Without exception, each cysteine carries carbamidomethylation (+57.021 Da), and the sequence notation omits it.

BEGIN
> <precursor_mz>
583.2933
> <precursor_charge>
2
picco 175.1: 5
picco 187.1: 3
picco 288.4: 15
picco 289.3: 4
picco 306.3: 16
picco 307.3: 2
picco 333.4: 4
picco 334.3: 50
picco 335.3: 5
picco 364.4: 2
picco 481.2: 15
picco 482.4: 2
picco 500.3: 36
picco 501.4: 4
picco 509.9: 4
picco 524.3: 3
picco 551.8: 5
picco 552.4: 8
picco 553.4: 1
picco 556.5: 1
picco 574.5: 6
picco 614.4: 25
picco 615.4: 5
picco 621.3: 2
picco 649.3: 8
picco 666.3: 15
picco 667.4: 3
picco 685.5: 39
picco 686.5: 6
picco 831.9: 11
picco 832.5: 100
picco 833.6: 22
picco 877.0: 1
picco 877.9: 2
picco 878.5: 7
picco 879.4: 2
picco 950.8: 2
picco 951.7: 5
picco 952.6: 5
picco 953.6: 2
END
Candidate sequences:
- FWFANPDLR, probability 0.99
Modifications: none | Elemental formula: C57H76N14O13 | Intensity explained: 87% | Backbone bonds with an ion: 7 of 8 | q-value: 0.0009 | Measured neutral mass: 1164.572 Da | Order taken from the database: P6-D7
What each peak is:
  832.5 y7
  334.3 b2
  685.5 y6
  500.3 y4
  614.4 y5
  833.6 y7+i
  306.3 a2
  288.4 y2
  666.3 b5
  481.2 b3
  552.4 b4
  649.3 b5-17
  878.5 b7
  574.5 parent-18^2
  686.5 y6+i
  615.4 y5+i
  175.1 y1
  509.9 y8^2
  501.4 y4+i
  524.3 a4
  879.4 b7+i
  553.4 b4+i

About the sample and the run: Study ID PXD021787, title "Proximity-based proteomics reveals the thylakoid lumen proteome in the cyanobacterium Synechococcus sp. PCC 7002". Species listed for the study: Synechococcus sp. and Picosynechococcus sp. PCC 7002. APEX2 proximity labelling was used to map the thylakoid lumen proteome of the cyanobacterium Synechococcus sp. PCC 7002. Biotinylated proteins from cells expressing lumen-targeted PsbU-APEX2 were compared with those from cells expressing cytoplasmic GFP-APEX2 (two independent samples each) by label-free proteomics. Conditions of this sample: strain: PCC 7002; material: cells; medium: A+ medium, 37 °C, continuous light; treatment: biotin-phenol 2.5 mM 30 min then H2O2 10 mM 1 min (APEX2 labelling); extract: streptavidin enrichment of biotinylated proteins, on-bead trypsin digest. Cleavage enzyme: trypsin. The spectra were recorded on Q Exactive HF-X. The fragment scans are low resolution (about ±0.5 m/z).